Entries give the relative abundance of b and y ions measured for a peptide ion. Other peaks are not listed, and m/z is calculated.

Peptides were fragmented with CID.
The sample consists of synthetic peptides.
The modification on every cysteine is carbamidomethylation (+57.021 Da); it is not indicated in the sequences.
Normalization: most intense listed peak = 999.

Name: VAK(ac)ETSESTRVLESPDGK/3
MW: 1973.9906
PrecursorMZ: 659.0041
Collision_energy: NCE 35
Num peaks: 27
204.134 30 y2
341.218 200 b3
416.214 30 y4
470.261 60 b4
500.775 20 y9++
503.246 120 y5
551.299 30 y10++
566.286 160 b10++
571.309 40 b5
594.815 110 y11++
615.820 100 b11++
632.289 130 y6
672.362 40 b12++
702.852 210 y13++
736.883 60 b13++
745.373 100 y7
753.376 280 y14++
780.399 30 b14++
787.383 20 b7
817.897 999 y15++
844.441 20 y8
874.415 20 b8
886.439 40 b16++
902.950 819 y16++
914.950 10 b17++
938.468 210 y17++
1230.632 10 b11

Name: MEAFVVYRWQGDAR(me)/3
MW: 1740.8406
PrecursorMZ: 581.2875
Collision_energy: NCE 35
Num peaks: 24
189.135 20 y1
260.172 120 y2
261.090 130 b2
332.127 70 b3
373.683 10 y6++
375.199 10 y3
432.220 50 y4
451.733 90 y7++
479.196 70 b4
498.752 120 b8++
533.265 150 y8++
560.279 160 y5
591.792 10 b9++
632.333 330 y10++
655.821 40 b10++
677.333 60 b6
684.332 20 b11++
705.867 200 y11++
741.845 999 b12++
746.358 50 y6
777.364 20 b13++
805.907 140 y13++
840.396 20 b7
996.497 20 b8

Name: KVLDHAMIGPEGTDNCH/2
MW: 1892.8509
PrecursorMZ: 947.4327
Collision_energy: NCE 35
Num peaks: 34
316.107 20 y2
341.255 10 b3
430.150 110 y3
454.755 20 b8++
456.282 170 b4
545.177 50 y4
550.227 10 y10++
593.341 80 b5
646.225 60 y5
664.378 150 b6
703.246 230 y6
719.796 50 y13++
777.309 80 y14++
789.883 20 b15++
795.418 250 b7
832.289 40 y7
833.851 80 y15++
869.898 130 b16++
883.385 130 y16++
908.502 909 b8
929.342 450 y8
965.524 180 b9
986.363 999 y9
1099.447 310 y10
1191.619 190 b11
1230.488 270 y11
1248.641 30 b12
1301.525 180 y12
1349.688 30 b13
1438.584 370 y13
1464.715 180 b14
1553.611 50 y14
1578.758 50 b15
1738.789 50 b16

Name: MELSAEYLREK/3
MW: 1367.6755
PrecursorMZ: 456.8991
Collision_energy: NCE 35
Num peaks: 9
261.090 140 b2
354.706 40 y5++
374.174 20 b3
419.227 10 y6++
498.261 100 y8++
545.341 20 y4
554.803 999 y9++
611.792 10 b10++
619.325 729 y10++

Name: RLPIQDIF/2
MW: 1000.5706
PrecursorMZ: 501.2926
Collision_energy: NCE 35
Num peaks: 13
166.086 210 y1
270.192 40 b2
279.170 20 y2
304.698 10 b5++
362.211 110 b6++
394.197 30 y3
418.753 999 b7++
480.329 40 b4
522.256 20 y4
608.388 60 b5
723.415 220 b6
732.393 30 y6
836.499 599 b7